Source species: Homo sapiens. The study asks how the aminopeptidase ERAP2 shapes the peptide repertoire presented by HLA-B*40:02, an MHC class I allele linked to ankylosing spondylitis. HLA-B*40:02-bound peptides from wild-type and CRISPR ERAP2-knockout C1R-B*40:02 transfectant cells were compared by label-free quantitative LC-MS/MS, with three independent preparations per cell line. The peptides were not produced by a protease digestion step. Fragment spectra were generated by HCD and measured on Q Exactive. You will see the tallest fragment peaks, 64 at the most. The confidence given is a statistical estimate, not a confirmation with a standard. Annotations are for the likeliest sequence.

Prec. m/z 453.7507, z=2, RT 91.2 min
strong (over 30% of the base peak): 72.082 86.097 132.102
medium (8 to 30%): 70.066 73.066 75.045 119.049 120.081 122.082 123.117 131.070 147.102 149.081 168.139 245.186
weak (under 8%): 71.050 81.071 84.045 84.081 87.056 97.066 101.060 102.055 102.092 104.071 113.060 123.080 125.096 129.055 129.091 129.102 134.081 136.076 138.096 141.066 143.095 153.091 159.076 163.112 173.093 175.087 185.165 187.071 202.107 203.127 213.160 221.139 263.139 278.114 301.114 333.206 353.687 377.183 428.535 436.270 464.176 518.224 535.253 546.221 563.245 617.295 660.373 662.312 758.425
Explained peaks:
- 72.082: V immonium
- 84.045: E-H2O immonium
- 86.097: L/I immonium
- 87.056: N immonium
- 102.055: E immonium
- 132.102: y1
- 136.076: Y immonium
- 159.076: a2
- 185.165: int VL-CO
- 187.071: b2
- 213.160: int VL
- 245.186: y2
- 263.139: int YV
- 278.114: int NY
- 301.114: b3
- 377.183: int NYV
- 464.176: b4
- 535.253: a5
- 546.221: b5-NH3
- 563.245: b5
- 662.312: b6
Assignment: GENYVVLL
Posterior probability: 0.98
Modified residues: none
Bond coverage: 6 of 7
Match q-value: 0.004
Order taken from the database: G1-E2